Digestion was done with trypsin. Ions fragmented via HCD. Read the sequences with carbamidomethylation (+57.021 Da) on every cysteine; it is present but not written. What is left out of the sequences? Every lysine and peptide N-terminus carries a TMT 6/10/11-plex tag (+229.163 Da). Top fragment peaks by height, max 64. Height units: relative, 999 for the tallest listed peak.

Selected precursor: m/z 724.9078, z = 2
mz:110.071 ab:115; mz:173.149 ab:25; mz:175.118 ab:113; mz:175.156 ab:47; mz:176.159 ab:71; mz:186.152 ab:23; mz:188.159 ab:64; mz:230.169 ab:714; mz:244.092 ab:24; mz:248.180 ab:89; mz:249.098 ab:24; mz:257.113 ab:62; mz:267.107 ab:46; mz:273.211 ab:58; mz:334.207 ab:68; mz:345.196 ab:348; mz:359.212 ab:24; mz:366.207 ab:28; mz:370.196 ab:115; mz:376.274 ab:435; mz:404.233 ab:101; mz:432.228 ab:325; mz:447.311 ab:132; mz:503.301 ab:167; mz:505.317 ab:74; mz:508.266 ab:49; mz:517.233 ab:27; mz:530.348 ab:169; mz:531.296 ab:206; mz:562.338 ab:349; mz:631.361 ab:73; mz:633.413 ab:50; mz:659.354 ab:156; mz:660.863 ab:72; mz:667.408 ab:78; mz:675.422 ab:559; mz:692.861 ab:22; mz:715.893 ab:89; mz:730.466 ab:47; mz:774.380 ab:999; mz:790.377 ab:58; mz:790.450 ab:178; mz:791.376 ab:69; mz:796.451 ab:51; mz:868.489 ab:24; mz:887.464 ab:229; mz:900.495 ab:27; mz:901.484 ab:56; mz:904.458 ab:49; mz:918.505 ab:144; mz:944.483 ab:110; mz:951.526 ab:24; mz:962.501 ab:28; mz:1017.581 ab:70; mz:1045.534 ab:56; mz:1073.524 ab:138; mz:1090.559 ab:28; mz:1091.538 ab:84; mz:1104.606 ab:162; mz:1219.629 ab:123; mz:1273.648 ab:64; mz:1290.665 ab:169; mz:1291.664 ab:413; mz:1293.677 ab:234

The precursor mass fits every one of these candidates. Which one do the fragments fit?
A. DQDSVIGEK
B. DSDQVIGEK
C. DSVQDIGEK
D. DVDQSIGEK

Answer: C

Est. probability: 90%
Labelled peaks: 376.27 -> y1; 505.32 -> y2; 562.34 -> y3; 675.42 -> y4; 790.45 -> y5; 918.51 -> y6; 1017.58 -> y7; 1104.61 -> y8; 345.20 -> b1; 432.23 -> b2; 531.30 -> b3; 659.35 -> b4; 774.38 -> b5; 887.46 -> b6; 944.48 -> b7; 1073.52 -> b8; 900.50 -> y6-H2O; 901.48 -> y6-NH3; 404.23 -> a2; 503.30 -> a3; 631.36 -> a4; 1045.53 -> a8; 715.89 -> precursor-H2O^2; 244.09 -> int(QD); 230.17 -> whole tag